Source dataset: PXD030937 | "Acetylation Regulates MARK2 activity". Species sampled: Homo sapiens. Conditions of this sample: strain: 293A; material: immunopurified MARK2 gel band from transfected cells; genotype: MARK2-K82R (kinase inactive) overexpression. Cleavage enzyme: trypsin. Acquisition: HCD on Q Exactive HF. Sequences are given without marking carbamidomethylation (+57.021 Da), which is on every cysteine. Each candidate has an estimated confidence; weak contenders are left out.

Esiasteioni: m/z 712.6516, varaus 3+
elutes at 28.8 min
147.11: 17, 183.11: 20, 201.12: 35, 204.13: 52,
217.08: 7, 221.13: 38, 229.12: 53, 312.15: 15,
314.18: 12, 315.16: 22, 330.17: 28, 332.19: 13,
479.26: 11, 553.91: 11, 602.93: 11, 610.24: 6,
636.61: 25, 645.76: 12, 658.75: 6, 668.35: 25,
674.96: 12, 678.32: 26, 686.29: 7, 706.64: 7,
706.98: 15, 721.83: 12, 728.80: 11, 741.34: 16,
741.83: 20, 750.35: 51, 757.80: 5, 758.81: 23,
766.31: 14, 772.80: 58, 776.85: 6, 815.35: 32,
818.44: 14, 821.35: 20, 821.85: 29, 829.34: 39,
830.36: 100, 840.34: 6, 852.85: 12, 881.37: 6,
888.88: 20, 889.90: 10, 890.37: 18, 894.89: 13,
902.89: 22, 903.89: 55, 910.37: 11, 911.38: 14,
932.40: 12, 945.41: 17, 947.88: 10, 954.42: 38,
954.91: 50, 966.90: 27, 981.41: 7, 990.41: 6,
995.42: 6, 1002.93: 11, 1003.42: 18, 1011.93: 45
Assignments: {"147.11": "y1 +K", "204.13": "y2 +G", "332.19": "y3 +Q", "479.26": "y4 +F", "678.32": "y12++", "721.83": "y13++ +S", "750.35": "y14++ +G", "830.36": "y15++ +C", "903.89": "y16++ +F", "602.93": "y16+++", "954.42": "y17++ +T", "636.61": "y17+++", "1011.93": "y18++ +D", "674.96": "y18+++", "229.12": "b2 +LD", "330.17": "b3 +T", "314.18": "y3-H2O", "315.16": "y3-NH3", "741.83": "y14-NH3++", "821.35": "y15-H2O++", "821.85": "y15-NH3++", "894.89": "y16-H2O++", "945.41": "y17-H2O++", "1002.93": "y18-H2O++", "1003.42": "y18-NH3++", "312.15": "b3-H2O", "201.12": "a2", "706.64": "prec-H2O+++", "217.08": "int. DT", "706.98": "prec-H2O+++ isotope", "954.91": "y17++ isotope"}
Candidate sequences:
* LDTFCGSPPYAAPELFQGK + a calcium ion in place of two protons (+37.947 Da) (site open), probable, 90%
Neutral mass: 2134.933 Da